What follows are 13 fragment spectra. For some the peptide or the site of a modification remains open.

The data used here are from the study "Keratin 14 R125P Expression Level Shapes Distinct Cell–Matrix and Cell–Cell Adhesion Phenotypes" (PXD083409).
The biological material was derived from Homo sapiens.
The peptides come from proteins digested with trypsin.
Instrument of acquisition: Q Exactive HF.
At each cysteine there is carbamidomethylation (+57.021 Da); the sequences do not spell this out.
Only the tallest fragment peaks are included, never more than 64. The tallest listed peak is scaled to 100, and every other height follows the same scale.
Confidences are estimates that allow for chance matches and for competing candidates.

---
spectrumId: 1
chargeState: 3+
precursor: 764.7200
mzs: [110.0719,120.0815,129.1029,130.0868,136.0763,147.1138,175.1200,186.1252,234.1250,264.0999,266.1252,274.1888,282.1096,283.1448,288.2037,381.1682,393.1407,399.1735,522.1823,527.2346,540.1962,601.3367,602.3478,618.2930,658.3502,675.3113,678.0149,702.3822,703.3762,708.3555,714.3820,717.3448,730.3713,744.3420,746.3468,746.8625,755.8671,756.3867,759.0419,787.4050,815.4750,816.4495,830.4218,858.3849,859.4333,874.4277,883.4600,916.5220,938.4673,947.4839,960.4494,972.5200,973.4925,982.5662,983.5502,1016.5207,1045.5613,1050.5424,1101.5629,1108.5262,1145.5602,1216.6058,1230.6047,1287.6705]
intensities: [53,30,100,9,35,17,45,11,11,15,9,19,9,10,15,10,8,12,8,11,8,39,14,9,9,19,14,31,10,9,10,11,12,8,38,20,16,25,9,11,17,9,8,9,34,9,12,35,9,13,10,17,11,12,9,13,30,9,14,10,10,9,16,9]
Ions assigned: y1 175.1200, y2 288.2037, y5 601.3367, y6 702.3822, y7 815.4750, y8 916.5220, y9 1045.5613, y12 1287.6705, y16^2 883.4600, y17^2 947.4839, b3 399.1735, b4 527.2346, y17-H2O^2 938.4673, b3-H2O 381.1682, b7-H2O 858.3849, a2 234.1250, parent-NH3^3 759.0419, Imm-H 110.0719, Imm-F 120.0815, Imm-Y 136.0763
Candidate: NFHQYSVEGGKETLTPSELR (99%)
Modifications: none | Share of listed intensity explained: 40%

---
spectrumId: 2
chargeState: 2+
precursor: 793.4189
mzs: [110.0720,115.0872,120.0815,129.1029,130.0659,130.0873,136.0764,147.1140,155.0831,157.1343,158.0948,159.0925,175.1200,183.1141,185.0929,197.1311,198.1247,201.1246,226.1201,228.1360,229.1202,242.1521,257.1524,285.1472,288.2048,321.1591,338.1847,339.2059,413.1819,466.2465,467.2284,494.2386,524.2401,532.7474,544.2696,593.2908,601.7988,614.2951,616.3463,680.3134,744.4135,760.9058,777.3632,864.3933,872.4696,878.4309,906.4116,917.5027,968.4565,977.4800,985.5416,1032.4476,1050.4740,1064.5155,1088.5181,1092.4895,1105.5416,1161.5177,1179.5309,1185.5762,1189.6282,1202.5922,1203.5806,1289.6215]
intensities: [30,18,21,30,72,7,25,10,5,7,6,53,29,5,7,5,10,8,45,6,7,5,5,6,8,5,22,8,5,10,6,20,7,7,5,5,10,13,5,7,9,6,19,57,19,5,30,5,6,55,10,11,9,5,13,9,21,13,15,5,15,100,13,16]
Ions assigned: y1 175.1200, y2 288.2048, y5 616.3463, y6 744.4135, y7 872.4696, y8 985.5416, b2 229.1202, y1-NH3 158.0948, a2 201.1246
Candidate: LDSGDLLQQAQEIR (90%)
Modifications: none | Share of listed intensity explained: 10%

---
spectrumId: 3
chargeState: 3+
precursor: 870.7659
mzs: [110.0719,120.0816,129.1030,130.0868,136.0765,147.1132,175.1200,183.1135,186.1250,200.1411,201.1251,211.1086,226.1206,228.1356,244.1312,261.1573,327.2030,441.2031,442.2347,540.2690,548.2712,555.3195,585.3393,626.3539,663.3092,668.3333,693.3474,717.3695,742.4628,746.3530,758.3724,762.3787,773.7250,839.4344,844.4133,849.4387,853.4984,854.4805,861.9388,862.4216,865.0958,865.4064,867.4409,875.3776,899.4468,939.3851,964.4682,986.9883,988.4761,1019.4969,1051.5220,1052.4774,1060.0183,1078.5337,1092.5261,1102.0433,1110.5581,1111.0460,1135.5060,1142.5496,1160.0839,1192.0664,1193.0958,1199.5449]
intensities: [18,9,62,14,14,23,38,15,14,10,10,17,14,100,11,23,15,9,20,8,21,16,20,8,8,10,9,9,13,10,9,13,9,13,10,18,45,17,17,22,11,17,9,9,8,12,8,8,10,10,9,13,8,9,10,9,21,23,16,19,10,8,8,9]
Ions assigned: y1 147.1132, y2 261.1573, y5 548.2712, y6 663.3092, y8 939.3851, y9 1052.4774, y19^2 1142.5496, y20^2 1192.0664, b2 228.1356, b3 327.2030, b19^2 1111.0460, y1-H2O 129.1030, y1-NH3 130.0868, y2-NH3 244.1312, y8-CH4SO 875.3776, y10-CH4SO 1135.5060, y20-CH4SO^2 1160.0839, b2-NH3 211.1086, b5-NH3 540.2690, b6-NH3 668.3333, b18-H2O^2 1051.5220, b19-H2O^2 1102.0433, a2 200.1411, parent-NH3^3 865.0958
Candidate: LNVTEQEKIDKLM[+15.9949]IEM[+15.9949]DGTENK (90%)
Modifications: oxidation on M13 and oxidation on M16 | Share of listed intensity explained: 45%

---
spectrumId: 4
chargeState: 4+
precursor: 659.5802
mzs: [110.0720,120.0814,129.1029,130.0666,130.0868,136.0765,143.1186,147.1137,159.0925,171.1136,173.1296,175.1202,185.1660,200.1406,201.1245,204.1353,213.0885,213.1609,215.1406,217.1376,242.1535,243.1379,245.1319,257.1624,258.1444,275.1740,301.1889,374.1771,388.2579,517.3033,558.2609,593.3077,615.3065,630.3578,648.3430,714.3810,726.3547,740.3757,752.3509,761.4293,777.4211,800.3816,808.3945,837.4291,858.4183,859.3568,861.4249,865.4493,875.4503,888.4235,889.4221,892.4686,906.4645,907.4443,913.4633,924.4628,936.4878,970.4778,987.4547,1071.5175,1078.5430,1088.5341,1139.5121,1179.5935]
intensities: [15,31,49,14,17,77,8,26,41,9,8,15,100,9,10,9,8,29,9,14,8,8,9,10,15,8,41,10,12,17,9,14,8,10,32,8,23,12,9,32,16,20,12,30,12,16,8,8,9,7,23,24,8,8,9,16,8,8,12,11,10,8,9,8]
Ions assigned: y1 147.1137, y2 275.1740, y3 388.2579, y4 517.3033, y5 648.3430, y6 761.4293, y7 892.4686, y8 1078.5430, y9 1179.5935, y19^3 808.3945, b2 213.1609, b9 1071.5175, y1-H2O 129.1029, y1-NH3 130.0868, y2-H2O 257.1624, y2-NH3 258.1444, y7-NH3 875.4503, y14-H2O^2 888.4235, y17-NH3^2 1088.5341, a2 185.1660, internal LME 374.1771, Imm-W 159.0925
Candidate: VIETNRENDKQETWMLMELQK (99%)
Modifications: none | Share of listed intensity explained: 44%

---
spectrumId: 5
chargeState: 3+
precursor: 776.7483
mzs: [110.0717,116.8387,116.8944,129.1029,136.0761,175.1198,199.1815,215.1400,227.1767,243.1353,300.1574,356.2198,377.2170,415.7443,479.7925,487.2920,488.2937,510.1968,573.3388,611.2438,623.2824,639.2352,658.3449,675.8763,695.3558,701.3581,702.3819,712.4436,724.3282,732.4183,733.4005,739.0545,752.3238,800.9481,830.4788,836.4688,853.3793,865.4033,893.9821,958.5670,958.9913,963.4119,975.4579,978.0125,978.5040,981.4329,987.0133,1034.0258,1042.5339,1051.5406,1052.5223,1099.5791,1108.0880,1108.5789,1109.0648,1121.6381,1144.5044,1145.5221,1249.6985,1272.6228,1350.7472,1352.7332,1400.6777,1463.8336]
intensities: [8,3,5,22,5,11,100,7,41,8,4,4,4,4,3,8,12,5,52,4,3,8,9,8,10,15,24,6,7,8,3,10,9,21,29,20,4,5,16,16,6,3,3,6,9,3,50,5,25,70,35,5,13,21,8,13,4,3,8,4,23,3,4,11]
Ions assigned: y1 175.1198, y3 377.2170, y5 573.3388, y6 702.3819, y7 830.4788, y7^2 415.7443, y8 958.5670, y8^2 479.7925, y9 1121.6381, y10 1249.6985, y11 1350.7472, y11^2 675.8763, y12 1463.8336, y12^2 732.4183, y13^2 800.9481, y14^2 836.4688, y15^2 893.9821, y17^2 987.0133, y17^3 658.3449, y18^2 1051.5406, y18^3 701.3581, y19^2 1108.0880, y19^3 739.0545, b2 227.1767, b3 356.2198, b8 865.4033, b9 978.5040, y17-H2O^2 978.0125, y18-H2O^2 1042.5339, a2 199.1815, internal LT 215.1400, internal LE 243.1353, internal LEG 300.1574, Imm-H 110.0717, Imm-Y 136.0761
Candidate: LLEGEDAHLTQYKKEPVTTR (99%)
Modifications: none | Share of listed intensity explained: 75%

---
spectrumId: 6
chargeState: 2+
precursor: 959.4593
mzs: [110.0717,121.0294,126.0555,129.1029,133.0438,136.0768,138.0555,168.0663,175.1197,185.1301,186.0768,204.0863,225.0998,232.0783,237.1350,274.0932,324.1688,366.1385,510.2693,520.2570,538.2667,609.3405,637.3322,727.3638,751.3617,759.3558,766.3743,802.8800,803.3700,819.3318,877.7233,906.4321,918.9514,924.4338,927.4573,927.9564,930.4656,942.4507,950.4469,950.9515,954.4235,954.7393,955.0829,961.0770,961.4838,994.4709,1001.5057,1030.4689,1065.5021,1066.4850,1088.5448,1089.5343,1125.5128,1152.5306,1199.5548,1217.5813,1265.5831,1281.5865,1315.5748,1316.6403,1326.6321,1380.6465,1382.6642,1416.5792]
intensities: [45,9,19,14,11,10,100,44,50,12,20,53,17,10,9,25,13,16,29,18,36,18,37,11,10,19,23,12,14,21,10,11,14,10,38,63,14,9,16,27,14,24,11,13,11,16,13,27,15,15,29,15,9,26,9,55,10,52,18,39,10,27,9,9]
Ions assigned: y1 175.1197, y8 994.4709, y9 1065.5021, y10 1152.5306, y11 1281.5865, y12 1380.6465, y13^2 759.3558, y14^2 802.8800, b2 185.1301, b5 538.2667, b6 637.3322, b7 766.3743, b9 924.4338, b11 1125.5128, y8-CH4SO 930.4656, y9-CH4SO 1001.5057, y11-CH4SO 1217.5813, y12-CH4SO 1316.6403, b5-H2O 520.2570, b9-H2O 906.4321, a5 510.2693, a6 609.3405, parent-CH4SO^2 927.4573, parent-H2O^2 950.4469, parent-NH3^2 950.9515, internal SHV 324.1688, Imm-H 110.0717, parent-CH4SO^2 isotope 927.9564
Candidate: LAESHVESASNM[+15.9949]EQLTR (99%)
Modifications: oxidation on M12 | Share of listed intensity explained: 53%

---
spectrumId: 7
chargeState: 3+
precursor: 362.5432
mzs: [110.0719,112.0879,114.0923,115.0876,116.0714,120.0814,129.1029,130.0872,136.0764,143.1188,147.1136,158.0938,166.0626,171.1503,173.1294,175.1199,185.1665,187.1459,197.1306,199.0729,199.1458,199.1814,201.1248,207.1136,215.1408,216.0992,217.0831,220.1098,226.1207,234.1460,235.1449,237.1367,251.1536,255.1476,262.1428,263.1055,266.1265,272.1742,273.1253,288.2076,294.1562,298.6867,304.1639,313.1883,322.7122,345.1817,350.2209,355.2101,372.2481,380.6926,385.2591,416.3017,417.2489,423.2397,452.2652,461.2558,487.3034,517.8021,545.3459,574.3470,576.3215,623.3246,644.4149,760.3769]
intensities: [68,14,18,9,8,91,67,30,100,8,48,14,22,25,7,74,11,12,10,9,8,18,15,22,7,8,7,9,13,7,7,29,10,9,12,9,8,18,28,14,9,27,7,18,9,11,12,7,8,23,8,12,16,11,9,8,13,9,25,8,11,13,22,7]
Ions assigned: y1 147.1136, y5 623.3246, y6 760.3769, y6^2 380.6926, y1-H2O 129.1029, y1-NH3 130.0872, b8-H2O^2 461.2558, a2 199.1814, internal LVH 350.2209, Imm-H 110.0719, Imm-F 120.0814
Candidate: LLVHQFSNK (90%)
Modifications: none | Share of listed intensity explained: 32%

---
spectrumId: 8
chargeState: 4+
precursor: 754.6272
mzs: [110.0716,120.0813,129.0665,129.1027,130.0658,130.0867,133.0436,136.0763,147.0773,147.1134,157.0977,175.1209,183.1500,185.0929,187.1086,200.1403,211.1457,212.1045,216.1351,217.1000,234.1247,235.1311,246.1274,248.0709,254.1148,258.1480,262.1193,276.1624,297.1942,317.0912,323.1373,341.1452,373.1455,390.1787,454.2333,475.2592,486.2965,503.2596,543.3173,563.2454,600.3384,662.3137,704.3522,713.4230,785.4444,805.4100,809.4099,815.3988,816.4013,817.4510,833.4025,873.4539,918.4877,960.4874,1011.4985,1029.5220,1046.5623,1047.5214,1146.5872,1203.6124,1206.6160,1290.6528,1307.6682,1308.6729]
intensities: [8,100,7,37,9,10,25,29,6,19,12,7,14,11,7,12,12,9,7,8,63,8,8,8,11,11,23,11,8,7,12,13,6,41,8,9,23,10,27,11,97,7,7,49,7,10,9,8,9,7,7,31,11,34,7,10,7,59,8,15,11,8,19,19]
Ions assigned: y1 147.1134, y4 486.2965, y5 543.3173, y6 600.3384, y7 713.4230, y8 873.4539, y9 960.4874, y10 1047.5214, y11 1146.5872, y12 1203.6124, b2 262.1193, b3 390.1787, b4 503.2596, b10 1206.6160, b11 1307.6682, y1-H2O 129.1027, y1-NH3 130.0867, y2-H2O 258.1480, b7-H2O 815.3988, b7-NH3 816.4013, b11-NH3 1290.6528, a2 234.1247, internal GV 157.0977, internal PL-CO 183.1500, internal PS 185.0929, internal VS 187.1086, internal PL 211.1457, internal GGP 212.1045, internal SK 216.1351, internal SC 248.0709, internal PLYT 475.2592, internal PSSSFG 563.2454, Imm-F 120.0813, Imm-C(cam) 133.0436, Imm-Y 136.0763, b11 isotope 1308.6729
Candidate: NFQLDSKPLYTPSSSFGVSSCLGGPLEK (99%)
Modifications: only the fixed ones | Share of listed intensity explained: 79%

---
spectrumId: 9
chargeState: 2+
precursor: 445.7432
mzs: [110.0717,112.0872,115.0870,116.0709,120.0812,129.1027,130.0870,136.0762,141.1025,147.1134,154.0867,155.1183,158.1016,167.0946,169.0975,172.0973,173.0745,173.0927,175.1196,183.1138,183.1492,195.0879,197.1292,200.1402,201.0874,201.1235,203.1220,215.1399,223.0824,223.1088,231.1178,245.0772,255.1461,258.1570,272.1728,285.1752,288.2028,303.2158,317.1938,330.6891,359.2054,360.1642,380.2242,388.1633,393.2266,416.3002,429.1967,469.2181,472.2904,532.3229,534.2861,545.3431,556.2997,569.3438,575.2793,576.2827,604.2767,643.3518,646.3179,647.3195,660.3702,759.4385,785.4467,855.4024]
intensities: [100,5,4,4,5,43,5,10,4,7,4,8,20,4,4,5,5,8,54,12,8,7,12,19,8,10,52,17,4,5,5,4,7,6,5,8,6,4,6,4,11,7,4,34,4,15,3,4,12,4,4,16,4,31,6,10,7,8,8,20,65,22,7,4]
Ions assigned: y1 175.1196, y2 303.2158, y3 416.3002, y4 545.3431, y5 660.3702, y5^2 330.6891, y6 759.4385, y6^2 380.2242, b2 231.1178, a2 203.1220, Imm-R-NH3 112.0872
Candidate: MVDELKR (99%)
Modifications: none | Share of listed intensity explained: 30%

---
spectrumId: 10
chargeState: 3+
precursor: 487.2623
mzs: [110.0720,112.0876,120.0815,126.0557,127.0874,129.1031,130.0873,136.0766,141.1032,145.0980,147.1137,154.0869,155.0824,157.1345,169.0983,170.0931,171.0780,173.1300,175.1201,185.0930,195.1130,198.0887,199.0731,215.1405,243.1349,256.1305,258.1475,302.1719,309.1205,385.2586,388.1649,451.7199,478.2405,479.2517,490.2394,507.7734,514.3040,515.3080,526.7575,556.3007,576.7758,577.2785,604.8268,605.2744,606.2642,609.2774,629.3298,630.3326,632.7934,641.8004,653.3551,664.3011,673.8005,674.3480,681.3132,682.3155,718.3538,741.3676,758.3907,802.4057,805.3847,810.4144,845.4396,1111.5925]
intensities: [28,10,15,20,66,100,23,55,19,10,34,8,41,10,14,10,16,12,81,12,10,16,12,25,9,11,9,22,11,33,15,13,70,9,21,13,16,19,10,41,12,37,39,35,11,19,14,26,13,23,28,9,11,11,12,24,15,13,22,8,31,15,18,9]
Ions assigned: y1 175.1201, y9^2 507.7734, y10 1111.5925, y10^2 556.3007, y11^2 604.8268, y12^2 653.3551, b2 155.0824, a2 127.0874, Imm-R-NH3 112.0876
Candidate: GPPPPPTASEPTRR (90%)
Modifications: none | Share of listed intensity explained: 23%

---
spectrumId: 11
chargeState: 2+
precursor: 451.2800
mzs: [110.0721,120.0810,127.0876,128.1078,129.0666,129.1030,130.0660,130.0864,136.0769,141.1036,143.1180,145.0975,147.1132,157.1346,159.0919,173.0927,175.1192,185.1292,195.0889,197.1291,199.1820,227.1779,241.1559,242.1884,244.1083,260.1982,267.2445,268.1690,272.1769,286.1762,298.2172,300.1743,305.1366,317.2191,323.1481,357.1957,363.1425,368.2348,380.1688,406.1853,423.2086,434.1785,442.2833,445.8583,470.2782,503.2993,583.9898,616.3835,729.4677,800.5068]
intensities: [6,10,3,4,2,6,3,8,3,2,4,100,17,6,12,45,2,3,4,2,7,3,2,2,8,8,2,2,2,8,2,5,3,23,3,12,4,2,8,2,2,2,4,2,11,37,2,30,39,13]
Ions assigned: y1 147.1132, y2 260.1982, y3 317.2191, y4 503.2993, y5 616.3835, y6 729.4677, y7 800.5068, b2 173.0927, b3 286.1762, y1-H2O 129.1030, y1-NH3 130.0864, y2-H2O 242.1884, b3-H2O 268.1690, a2 145.0975, internal AL-CO 157.1346, internal AL 185.1292, internal LL-CO 199.1820, internal LL 227.1779, internal WG 244.1083, internal LW-CO 272.1769, internal LW 300.1743, internal LWG 357.1957, internal LLWG 470.2782, Imm-W 159.0919
Candidate: TALLWGLK (99%)
Modifications: none | Share of listed intensity explained: 83%

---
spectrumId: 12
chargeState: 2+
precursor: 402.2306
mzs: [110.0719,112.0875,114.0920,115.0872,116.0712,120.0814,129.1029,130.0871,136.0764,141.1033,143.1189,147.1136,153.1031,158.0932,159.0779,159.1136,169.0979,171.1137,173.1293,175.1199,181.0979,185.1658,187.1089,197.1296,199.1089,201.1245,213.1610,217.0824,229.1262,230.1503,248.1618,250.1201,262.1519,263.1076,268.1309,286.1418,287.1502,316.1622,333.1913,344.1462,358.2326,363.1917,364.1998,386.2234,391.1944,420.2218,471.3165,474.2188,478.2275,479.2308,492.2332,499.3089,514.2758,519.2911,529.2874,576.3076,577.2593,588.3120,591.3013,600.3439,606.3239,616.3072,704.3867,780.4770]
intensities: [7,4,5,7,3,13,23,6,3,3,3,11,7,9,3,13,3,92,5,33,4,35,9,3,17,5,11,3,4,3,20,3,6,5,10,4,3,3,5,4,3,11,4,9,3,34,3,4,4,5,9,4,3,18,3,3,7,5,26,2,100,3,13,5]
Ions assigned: y1 147.1136, y2 248.1618, y3 363.1917, y4 492.2332, y5 591.3013, y6 704.3867, b2 213.1610, y1-H2O 129.1029, y1-NH3 130.0871, y2-H2O 230.1503, y4-H2O 474.2188, y5-H2O^2 287.1502, a2 185.1658, internal VED 344.1462
Candidate: VLVEDTK (98%)
Modifications: none | Share of listed intensity explained: 26%

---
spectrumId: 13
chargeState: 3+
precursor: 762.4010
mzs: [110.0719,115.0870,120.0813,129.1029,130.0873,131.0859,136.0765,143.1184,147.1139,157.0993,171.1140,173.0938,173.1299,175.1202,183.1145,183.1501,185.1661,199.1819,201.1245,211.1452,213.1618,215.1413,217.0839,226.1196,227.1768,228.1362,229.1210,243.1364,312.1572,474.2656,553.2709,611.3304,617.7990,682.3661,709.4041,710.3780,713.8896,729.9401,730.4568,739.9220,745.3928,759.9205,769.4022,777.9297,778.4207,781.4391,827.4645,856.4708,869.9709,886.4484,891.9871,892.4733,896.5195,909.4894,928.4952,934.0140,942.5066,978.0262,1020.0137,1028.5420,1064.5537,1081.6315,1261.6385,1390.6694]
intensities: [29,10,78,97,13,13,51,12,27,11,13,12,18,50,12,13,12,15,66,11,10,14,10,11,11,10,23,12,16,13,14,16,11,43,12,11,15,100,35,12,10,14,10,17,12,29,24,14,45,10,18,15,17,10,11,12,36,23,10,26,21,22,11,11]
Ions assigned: none made
Candidate: no peptide assigned